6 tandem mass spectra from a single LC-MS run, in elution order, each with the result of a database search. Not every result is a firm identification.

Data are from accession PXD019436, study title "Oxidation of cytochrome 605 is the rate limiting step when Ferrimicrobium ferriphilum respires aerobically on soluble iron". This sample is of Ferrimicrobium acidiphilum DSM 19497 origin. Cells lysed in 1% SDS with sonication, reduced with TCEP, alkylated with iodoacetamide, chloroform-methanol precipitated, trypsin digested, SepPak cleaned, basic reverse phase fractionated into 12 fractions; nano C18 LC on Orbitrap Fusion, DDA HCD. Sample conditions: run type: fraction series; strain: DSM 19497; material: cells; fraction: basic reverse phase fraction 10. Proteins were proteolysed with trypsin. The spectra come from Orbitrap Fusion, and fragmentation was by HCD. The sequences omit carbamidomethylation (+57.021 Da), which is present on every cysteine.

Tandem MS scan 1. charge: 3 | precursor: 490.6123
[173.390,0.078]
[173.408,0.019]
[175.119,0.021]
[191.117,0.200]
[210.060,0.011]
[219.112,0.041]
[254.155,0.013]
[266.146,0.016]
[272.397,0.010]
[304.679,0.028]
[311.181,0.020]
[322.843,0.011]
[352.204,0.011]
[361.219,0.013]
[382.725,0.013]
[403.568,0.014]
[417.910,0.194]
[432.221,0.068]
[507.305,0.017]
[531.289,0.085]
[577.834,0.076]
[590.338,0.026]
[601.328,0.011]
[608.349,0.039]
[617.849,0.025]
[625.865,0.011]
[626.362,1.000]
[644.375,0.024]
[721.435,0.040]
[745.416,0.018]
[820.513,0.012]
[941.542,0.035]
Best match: AFPGRPVTIVQQ(deam)R - low; AFPGRPVTIVQ(deam)QR - low
Positional isomers that this scan does not fully resolve.
Matched peaks for the leading candidate:
175.119	y1
432.221	y3
531.289	y4
266.146	y4 2+
644.375	y5
745.416	y6
941.542	y8
577.834	y10 2+
626.362	y11 2+
417.910	y11 3+
219.112	b2
617.849	y11-NH3 2+
191.117	a2
311.181	internal-PGR
507.305	internal-PGRPV
608.349	internal-PGRPVT

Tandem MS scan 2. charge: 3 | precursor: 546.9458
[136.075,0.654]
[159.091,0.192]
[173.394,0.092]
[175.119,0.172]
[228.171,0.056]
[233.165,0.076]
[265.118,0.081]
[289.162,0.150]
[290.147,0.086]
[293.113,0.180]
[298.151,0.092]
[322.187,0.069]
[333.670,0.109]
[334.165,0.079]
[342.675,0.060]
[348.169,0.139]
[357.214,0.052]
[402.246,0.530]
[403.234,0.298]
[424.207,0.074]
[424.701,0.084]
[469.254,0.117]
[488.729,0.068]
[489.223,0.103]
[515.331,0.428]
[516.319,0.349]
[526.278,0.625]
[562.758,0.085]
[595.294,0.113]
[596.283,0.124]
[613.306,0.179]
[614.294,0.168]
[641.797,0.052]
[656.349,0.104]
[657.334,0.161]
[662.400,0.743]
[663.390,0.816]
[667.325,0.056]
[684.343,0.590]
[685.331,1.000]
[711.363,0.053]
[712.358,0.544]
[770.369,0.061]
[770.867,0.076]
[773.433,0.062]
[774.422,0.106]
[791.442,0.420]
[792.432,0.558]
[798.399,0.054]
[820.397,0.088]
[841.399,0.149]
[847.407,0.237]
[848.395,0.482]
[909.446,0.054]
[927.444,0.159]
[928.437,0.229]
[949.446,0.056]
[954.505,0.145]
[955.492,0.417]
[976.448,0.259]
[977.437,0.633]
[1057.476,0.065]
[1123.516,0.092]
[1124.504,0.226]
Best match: unidentified

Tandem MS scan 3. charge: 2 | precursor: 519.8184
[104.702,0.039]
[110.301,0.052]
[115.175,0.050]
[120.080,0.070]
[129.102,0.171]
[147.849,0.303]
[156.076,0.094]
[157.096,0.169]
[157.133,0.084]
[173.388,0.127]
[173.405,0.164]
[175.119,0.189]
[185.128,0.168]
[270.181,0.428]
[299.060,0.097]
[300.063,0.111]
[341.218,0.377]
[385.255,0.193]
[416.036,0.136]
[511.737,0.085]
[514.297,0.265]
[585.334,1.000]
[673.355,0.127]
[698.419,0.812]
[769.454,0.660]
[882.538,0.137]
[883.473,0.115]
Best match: GVLAIAEPLR - high
Matched peaks:
175.119	y1
385.255	y3
514.297	y4
585.334	y5
698.419	y6
769.454	y7
882.538	y8
157.096	b2
270.181	b3
341.218	b4
129.102	a2
157.133	internal-LA-CO
185.128	internal-LA

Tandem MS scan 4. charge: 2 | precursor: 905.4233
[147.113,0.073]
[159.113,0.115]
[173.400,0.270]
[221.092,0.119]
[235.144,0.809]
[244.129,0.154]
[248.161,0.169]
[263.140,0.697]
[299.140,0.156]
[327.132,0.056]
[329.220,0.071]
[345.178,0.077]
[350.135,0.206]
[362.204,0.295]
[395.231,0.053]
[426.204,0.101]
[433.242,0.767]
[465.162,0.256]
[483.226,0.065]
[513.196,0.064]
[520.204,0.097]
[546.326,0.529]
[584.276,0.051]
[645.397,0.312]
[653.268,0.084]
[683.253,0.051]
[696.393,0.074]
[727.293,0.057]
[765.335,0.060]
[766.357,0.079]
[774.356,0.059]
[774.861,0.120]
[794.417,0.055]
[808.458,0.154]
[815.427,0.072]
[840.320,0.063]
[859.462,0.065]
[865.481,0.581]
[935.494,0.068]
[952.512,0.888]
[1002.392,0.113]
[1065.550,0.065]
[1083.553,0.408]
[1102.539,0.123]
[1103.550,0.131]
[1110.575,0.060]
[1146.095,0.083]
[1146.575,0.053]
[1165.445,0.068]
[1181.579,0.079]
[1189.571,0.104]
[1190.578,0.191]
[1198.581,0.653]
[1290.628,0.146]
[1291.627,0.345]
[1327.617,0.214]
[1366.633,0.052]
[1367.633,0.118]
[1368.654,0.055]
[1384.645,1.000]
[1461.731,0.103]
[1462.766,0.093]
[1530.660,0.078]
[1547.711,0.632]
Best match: VYYGEDMSGYVIANTK - high
Matched peaks:
147.113	y1
248.161	y2
362.204	y3
433.242	y4
546.326	y5
645.397	y6
808.458	y7
865.481	y8
952.512	y9
1083.553	y10
1198.581	y11
1327.617	y12
1384.645	y13
1547.711	y14
774.356	y14 2+
263.140	b2
426.204	b3
483.226	b4
727.293	b6
1002.392	b9
1165.445	b10
345.178	y3-NH3
935.494	y9-NH3
1065.550	y10-H2O
1366.633	y13-H2O
840.320	b7-H2O
235.144	a2
221.092	internal-YG
299.140	internal-YY-CO
327.132	internal-YY
350.135	internal-YGE
465.162	internal-YGED
513.196	internal-YYGE

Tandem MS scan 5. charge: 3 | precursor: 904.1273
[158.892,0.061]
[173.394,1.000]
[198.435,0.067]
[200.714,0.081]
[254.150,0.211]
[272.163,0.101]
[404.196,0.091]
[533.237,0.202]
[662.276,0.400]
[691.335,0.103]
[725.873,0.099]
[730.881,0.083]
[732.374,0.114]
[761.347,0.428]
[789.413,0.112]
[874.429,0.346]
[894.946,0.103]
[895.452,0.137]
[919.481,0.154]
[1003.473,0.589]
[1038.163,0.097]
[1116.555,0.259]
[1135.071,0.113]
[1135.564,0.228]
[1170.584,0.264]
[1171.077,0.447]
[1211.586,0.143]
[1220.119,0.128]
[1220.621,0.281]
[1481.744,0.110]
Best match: GTLVAFVHPQSAN(deam)GTLIELVEERDN - medium; GTLVAFVHPQ(deam)SANGTLIELVEERDN - very low
Positional isomers that this scan does not fully resolve.
Matched peaks for the leading candidate:
404.196	y3
533.237	y4
662.276	y5
761.347	y6
874.429	y7
1003.473	y8
1116.555	y9
894.946	y16 2+
1135.071	y20 2+
1170.584	y21 2+
1220.119	y22 2+
272.163	b3
1481.744	b15
1211.586	y22-NH3 2+
254.150	b3-H2O
732.374	b15-H2O 2+
789.413	b16-NH3 2+
895.452	y16 2+ isotope
1135.564	y20 2+ isotope
1171.077	y21 2+ isotope
1220.621	y22 2+ isotope

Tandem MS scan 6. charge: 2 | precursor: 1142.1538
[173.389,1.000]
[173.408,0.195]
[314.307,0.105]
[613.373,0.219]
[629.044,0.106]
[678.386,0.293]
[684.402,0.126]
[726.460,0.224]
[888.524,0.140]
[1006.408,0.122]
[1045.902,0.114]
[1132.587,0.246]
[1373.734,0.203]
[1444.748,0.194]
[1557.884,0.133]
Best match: LIPLFAALALQDQ(deam)PLPLYASK - medium; LIPLFAALALQ(deam)DQPLPLYASK - very low
Positional isomers that this scan does not fully resolve.
Matched peaks for the leading candidate:
678.386	y6
888.524	y8
1132.587	y10
1373.734	y12
726.460	b7
613.373	internal-PLFAAL